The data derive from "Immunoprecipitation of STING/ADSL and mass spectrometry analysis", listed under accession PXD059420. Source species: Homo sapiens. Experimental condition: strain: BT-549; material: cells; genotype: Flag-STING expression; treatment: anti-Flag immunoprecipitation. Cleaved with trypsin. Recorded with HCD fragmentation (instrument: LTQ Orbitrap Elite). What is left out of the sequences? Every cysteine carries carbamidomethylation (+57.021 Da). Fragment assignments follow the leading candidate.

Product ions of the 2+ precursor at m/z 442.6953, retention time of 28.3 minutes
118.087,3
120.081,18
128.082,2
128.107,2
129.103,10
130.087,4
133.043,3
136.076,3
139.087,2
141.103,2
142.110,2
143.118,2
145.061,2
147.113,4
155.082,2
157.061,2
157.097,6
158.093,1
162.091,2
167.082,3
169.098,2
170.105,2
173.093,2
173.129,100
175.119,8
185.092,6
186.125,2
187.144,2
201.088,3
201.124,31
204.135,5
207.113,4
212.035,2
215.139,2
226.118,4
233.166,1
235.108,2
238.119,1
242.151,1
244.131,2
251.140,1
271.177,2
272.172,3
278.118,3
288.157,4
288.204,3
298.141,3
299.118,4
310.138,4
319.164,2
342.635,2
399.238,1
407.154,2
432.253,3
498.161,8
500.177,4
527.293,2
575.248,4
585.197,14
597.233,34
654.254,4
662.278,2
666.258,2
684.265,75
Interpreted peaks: 118.087 is y1, 278.118 is y2, 500.177 is y4, 597.233 is y5, 684.265 is y6, 201.124 is b2, 288.157 is b3, 666.258 is y6-H2O, 173.129 is a2, 141.103 is internal-PA-CO, 157.097 is internal-SP-CO, 167.082 is internal-SP-H2O, 169.098 is internal-PA, 185.092 is internal-SP, 407.154 is internal-SPAE(na), 133.043 is imm. C(cam)
Suggested sequence: SLSPAECV with a sodium ion in place of a proton (+21.982 Da) (unlocalised)
Estimated confidence: probable